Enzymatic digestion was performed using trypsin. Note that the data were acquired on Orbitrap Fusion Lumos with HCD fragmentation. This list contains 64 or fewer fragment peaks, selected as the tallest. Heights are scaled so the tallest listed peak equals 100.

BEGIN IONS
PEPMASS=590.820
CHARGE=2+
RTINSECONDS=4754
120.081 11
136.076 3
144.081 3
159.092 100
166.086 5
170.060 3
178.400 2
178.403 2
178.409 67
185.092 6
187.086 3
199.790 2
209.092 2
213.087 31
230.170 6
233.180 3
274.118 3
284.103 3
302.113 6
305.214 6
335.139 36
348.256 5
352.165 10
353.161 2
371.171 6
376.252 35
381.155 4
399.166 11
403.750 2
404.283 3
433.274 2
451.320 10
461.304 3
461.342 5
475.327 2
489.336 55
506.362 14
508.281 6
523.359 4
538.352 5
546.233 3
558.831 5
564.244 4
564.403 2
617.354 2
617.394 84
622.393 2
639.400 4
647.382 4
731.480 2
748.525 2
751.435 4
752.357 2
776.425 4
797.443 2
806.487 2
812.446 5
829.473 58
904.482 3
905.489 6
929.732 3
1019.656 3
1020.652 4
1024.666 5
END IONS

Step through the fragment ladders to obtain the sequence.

The precursor, m/z 590.820 with charge state 2+, has neutral mass 1179.625 Da.

The y-ion series, read from the C-terminus, with a start of 19.018 (water plus a proton):
y1 166.086: +147.068 = F
y2 352.165: +186.079 = W
y4 564.244: +212.079 = maybe D + P; order not shown
The last y ion falls 616.39 short of MH+, which corresponds to residues left unassigned

Stepping through the b ions from the N-terminus, beginning from a proton (1.007):
b1 376.252: +375.245 = A with the terminal +304.21
b2 489.336: +113.084 = L/I
b3 617.394: +128.058 = Q
b5 829.473: +212.079 = maybe D + P; order not shown
Last b ion to whole peptide (MH+, less water): 333.15 = maybe F + W; order not shown

Partial sequence: (+304.21)-ALQ<212.079>WF. Leu and Ile weigh the same, so both are written L.

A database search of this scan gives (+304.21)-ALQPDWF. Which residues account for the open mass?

212.079 Da is PD, whose residues add up to 212.080.
The peptide's calculated mass is 1179.625 Da.

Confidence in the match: 0.90
Assigned peaks: {"159.092": "immonium W", "617.394": "b3", "829.473": "b5", "489.336": "b2", "376.252": "b1", "213.087": "int. PD", "120.081": "immonium F", "399.166": "int. PDW", "352.165": "y2", "185.092": "int. PD-CO", "302.113": "int. DW", "305.214": "tag ion", "461.342": "a2", "812.446": "b5-NH3", "348.256": "a1", "166.086": "y1", "564.244": "y4", "546.233": "y4-H2O", "274.118": "int. DW-CO"}